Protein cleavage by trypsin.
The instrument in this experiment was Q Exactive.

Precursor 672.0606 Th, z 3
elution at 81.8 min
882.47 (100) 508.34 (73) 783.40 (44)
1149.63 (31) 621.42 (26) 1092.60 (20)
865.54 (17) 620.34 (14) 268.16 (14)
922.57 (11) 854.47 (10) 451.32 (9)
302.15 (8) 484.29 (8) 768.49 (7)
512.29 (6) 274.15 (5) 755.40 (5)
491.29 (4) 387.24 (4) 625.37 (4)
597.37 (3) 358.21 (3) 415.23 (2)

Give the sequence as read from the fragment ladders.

With m/z 672.0606 and charge 3+, the precursor has a neutral mass of 2013.160 Da.

The y series goes from the C-terminus, and its starting value is water plus a proton (19.018):
y1 451.32: +432.30 = K(+304.21)
y2 508.34: +57.02 = G
y3 621.42: +113.08 = L/I
y4 768.49: +147.07 = F
y5 865.54: +97.05 = P
y6 922.57: +57.03 = G
Remainder from the last y ion to MH+: 1091.60 = an unassigned stretch

b ladder as read from the N-terminus, with a proton (1.007) as the base:
b1 491.29: +490.28 = W with the terminal +304.21
b2 620.34: +129.05 = E
b3 783.40: +163.06 = Y
b4 882.47: +99.07 = V
b6 1092.60: +210.13 = possibly L/I + P
b7 1149.63: +57.03 = G

From these steps alone: (tmtpro)-WEYV{210.13}GPFLGK(tmtpro). Read L as L or I.

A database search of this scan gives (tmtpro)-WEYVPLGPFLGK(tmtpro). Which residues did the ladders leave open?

210.13: PL, 210.137 by calculation
Calculated mass 2013.158 Da; observed 2013.160 Da.

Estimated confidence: confident
Annotation: 268.16 (PLG internal) | 302.15 (GPF internal) | 358.21 (PFL internal) | 415.23 (LGPF internal) | 451.32 (y1) | 491.29 (b1) | 508.34 (y2) | 512.29 (PLGPF internal) | 620.34 (b2) | 621.42 (y3) | 625.37 (PLGPFL internal) | 755.40 (a3) | 768.49 (y4) | 783.40 (b3) | 854.47 (a4) | 865.54 (y5) | 882.47 (b4) | 922.57 (y6) | 1092.60 (b6) | 1149.63 (b7)